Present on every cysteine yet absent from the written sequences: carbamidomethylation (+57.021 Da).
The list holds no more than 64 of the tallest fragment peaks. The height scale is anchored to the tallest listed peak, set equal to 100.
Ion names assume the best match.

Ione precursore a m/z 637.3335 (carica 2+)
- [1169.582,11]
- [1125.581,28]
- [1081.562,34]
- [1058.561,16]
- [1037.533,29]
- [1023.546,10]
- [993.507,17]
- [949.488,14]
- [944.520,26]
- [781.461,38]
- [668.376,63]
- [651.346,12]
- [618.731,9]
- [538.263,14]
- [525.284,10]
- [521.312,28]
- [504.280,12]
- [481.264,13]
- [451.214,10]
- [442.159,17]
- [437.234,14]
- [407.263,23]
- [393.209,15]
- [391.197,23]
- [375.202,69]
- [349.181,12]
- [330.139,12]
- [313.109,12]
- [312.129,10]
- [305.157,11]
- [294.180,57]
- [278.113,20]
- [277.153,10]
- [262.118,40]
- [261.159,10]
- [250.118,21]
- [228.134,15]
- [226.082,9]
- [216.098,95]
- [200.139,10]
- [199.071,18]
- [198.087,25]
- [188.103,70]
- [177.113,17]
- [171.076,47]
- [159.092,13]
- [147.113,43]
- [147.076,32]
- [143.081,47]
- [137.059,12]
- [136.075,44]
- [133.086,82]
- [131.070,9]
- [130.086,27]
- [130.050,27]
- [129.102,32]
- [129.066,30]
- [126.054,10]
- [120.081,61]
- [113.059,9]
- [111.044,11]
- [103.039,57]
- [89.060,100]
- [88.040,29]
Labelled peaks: 147.11 y1 +K, 294.18 y2 +F, 407.26 y3 +L, 521.31 y4 +N, 668.38 y5 +F, 781.46 y6 +L, 944.52 y7 +Y, 1058.56 y8 +N, 216.10 b2 +NT, 330.14 b3 +N, 129.10 y1-18, 130.09 y1-17, 277.15 y2-17, 504.28 y4-17, 651.35 y5-17, 198.09 b2-18, 199.07 b2-17, 312.13 b3-18, 313.11 b3-17, 188.10 a2, 200.14 int. NL-28, 228.13 int. NL, 250.12 int. NY-28, 261.16 int. LF, 262.12 int. FN, 278.11 int. NY, 375.20 int. LFN, 391.20 int. NYL, 538.26 int. NYLF, 120.08 immonium F, 136.08 immonium Y
First choice: NTNYLFNLFK [confident]
Calculated mass: 1272.6503 Da; Precursor mass error: +1.7 ppm; Explained intensity: 55%; Bonds covered: 8 of 9; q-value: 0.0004

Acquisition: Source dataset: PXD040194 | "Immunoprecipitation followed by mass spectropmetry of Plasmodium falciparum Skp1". Species: Plasmodium falciparum 3D7. The proteins were cleaved with trypsin. The spectra come from Q Exactive HF, and fragmentation was by HCD.